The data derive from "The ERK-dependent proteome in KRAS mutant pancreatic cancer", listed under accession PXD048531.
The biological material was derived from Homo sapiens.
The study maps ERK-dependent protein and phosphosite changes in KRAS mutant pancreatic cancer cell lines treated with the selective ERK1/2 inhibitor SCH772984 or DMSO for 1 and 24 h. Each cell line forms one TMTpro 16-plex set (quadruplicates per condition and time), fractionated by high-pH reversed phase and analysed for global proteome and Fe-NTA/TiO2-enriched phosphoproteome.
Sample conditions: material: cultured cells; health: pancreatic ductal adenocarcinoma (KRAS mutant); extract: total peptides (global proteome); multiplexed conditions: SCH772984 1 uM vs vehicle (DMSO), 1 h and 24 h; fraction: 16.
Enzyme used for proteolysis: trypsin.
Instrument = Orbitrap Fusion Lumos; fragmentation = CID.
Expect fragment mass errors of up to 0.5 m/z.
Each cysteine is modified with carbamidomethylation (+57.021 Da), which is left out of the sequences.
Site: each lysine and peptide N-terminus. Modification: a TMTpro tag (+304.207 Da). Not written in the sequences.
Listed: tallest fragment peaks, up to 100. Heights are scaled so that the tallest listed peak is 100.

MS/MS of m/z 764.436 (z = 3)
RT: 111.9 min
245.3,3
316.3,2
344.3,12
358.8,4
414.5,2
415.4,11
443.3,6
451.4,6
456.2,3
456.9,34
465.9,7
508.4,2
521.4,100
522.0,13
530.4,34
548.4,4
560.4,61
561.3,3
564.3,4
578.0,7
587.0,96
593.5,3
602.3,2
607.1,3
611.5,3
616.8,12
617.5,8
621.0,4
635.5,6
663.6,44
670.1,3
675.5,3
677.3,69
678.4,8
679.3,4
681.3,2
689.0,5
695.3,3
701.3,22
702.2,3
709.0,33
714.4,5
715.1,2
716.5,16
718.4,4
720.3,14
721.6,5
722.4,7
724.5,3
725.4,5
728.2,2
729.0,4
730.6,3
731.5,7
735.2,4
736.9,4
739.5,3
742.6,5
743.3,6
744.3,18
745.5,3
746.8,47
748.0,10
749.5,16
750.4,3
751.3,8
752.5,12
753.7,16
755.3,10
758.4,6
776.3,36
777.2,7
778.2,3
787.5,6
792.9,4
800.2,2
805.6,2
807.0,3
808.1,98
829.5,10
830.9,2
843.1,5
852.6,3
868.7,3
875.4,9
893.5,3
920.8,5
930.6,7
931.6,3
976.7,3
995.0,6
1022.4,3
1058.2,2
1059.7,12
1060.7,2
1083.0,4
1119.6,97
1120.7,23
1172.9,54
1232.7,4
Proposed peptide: QLAVLTELPFVVPFEER, confident
Modified residues: only the fixed ones | Formula: C102[13C]7H172N22[15N]2O29 | Matched intensity: 50% | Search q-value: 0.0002 | Species: Homo sapiens | Measured neutral mass: 2290.286 Da | Stretches of unproven order: Q1-A3, P9-F10, P13-R17
What each peak is: {"415.4": "b5(2+)", "530.4": "b7(2+)", "560.4": "y9(2+)", "587.0": "b8(2+)", "616.8": "y10(2+)", "617.5": "b3", "677.3": "y5", "678.4": "y5+i", "709.0": "b10(2+)", "716.5": "b4", "749.5": "b11-H2O(2+)", "776.3": "y6", "777.2": "y6+i", "808.1": "b12(2+)", "875.4": "y7", "930.6": "b6", "931.6": "b6+i", "1059.7": "b7", "1060.7": "b7+i", "1119.6": "y9", "1120.7": "y9+i", "1232.7": "y10"}